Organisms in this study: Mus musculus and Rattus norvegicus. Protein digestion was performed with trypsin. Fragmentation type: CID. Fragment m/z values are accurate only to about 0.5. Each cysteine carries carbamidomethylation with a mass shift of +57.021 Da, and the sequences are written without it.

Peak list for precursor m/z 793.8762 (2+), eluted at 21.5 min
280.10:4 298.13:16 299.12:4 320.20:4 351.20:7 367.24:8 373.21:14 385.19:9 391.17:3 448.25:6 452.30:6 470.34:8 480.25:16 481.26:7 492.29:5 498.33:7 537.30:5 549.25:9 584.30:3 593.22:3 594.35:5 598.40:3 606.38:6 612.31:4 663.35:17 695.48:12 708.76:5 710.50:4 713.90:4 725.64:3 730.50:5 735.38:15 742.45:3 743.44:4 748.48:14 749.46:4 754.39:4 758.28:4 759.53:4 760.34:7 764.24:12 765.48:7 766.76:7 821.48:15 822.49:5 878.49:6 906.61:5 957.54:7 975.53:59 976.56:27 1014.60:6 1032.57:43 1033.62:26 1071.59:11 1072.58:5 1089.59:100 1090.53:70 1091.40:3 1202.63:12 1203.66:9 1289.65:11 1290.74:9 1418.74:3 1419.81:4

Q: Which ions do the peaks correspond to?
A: 492.29 y6 | 549.25 y7 | 606.38 y8 | 663.35 y9 | 764.24 y10 | 821.48 y11 | 878.49 y12 | 975.53 y13 | 1032.57 y14 | 1089.59 y15 | 1202.63 y16 | 1289.65 y17 | 1418.74 y18 | 298.13 b3 | 385.19 b4 | 498.33 b5 | 612.31 b7 | 957.54 y13-H2O | 1014.60 y14-H2O | 1071.59 y15-H2O | 280.10 b3-H2O | 367.24 b4-H2O | 480.25 b5-H2O | 537.30 b6-H2O | 594.35 b7-H2O | 748.48 b9-H2O | 906.61 b11-H2O | 470.34 a5 | 584.30 a7 | 749.46 b9-H2O iso1 | 822.49 y11 iso1 | 976.56 y13 iso1 | 1033.62 y14 iso1 | 1090.53 y15 iso1 | 1203.66 y16 iso1 | 1290.74 y17 iso1

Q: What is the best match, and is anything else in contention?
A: {"PAESIGGPGGTGGGGSGGSK": "99%"}

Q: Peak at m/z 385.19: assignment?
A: You are looking at b4 at m/z 385.19, which corresponds to the first 4 residues (PAES), charge 1+.